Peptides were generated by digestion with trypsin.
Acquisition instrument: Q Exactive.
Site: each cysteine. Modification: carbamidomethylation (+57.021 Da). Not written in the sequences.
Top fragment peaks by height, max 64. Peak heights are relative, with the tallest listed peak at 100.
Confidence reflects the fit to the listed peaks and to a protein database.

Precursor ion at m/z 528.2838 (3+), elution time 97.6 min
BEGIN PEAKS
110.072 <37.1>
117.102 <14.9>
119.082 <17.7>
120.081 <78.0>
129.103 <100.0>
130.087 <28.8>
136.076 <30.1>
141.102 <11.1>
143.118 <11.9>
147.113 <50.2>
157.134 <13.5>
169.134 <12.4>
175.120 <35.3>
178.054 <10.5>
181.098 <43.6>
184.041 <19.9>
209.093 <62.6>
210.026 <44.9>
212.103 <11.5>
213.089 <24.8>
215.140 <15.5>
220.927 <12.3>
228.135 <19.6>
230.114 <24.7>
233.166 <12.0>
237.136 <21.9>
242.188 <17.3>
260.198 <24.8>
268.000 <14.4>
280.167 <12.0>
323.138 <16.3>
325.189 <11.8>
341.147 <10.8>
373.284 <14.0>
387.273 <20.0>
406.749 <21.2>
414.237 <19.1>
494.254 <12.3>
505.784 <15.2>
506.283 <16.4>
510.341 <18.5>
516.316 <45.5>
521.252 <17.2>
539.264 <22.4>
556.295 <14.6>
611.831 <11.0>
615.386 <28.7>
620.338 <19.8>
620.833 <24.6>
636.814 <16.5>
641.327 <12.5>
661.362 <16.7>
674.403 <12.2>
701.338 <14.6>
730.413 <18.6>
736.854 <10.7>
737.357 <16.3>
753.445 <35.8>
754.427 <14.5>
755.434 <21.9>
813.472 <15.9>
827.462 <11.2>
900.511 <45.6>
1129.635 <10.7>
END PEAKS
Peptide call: EPVQTQFGWHIIK (confidence 99%)
Chemical formula: C75H111N19O19
Calculated monoisotopic mass: 1581.8304 Da
Precursor error: -0.5 ppm
Precursor neutral mass: 1581.830 Da
Explained peaks: 110.07 immonium H; 120.08 immonium F; 129.10 y1-H2O; 130.09 y1-NH3; 147.11 y1; 209.09 b2-H2O; 242.19 y2-H2O; 260.20 y2; 325.19 internal-PVQ; 373.28 y3; 494.25 internal-GWHI; 506.28 y8-NH3++; 510.34 y4; 620.34 y10-H2O++; 620.83 y10-NH3++; 753.45 y6; 900.51 y7; 1129.64 y9